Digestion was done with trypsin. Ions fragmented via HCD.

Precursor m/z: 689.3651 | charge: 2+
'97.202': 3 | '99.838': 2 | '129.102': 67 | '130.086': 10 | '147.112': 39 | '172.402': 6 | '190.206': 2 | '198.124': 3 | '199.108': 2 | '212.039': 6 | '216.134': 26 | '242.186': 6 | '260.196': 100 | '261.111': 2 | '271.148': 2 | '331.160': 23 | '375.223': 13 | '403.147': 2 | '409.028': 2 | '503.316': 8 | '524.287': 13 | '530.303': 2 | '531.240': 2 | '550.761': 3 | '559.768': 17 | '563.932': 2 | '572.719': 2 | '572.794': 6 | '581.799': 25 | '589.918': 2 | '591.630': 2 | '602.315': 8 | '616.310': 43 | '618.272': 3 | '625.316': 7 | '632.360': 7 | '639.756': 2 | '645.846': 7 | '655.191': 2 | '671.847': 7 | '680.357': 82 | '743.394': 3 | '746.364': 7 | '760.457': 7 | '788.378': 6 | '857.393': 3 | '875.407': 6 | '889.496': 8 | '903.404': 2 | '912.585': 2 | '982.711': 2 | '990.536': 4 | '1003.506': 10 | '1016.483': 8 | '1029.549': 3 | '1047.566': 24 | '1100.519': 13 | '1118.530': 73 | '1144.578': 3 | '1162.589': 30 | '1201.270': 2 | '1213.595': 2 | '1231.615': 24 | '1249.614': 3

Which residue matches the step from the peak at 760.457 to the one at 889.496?
The difference is 129.039, which corresponds to glutamate (E), residue mass 129.043.

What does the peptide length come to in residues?
Length: 12 residues.

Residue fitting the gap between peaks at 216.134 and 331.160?
The interval measures 115.026 and matches aspartate (D), residue mass 115.027.

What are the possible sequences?
SKDGTEKEKDIK (secure, 99%)

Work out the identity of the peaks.
260.196: y2; 680.357: p-H2O++; 1118.530: b10; 129.102: y1-H2O; 616.310: b11++; 147.112: y1; 1162.589: y10; 216.134: b2; 581.799: y10++; 1231.615: b11; 1047.566: y9; 331.160: b3; 559.768: b10++; 524.287: y9++; 1100.519: b10-H2O; 375.223: y3; 1003.506: b9; 130.086: y1-NH3; 889.496: y7; 503.316: y4; 760.457: y6; 632.360: y5; 645.846: y11++; 746.364: b7; 875.407: b8; 572.794: y10-H2O++; 242.186: y2-H2O; 990.536: y8; 550.761: b10-H2O++; 1144.578: y10-H2O; 857.393: b8-H2O; 198.124: b2-H2O; 1029.549: y9-H2O; 618.272: b6; 199.108: b2-NH3; 1213.595: b11-H2O; 403.147: int. DGTE

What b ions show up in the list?
b2, b3, b6, b7, b8, b9, b10 and b11.

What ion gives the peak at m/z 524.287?
The peak at m/z 524.287 comes from y9++, that is, the last 9 residues (GTEKEKDIK), charge 2+.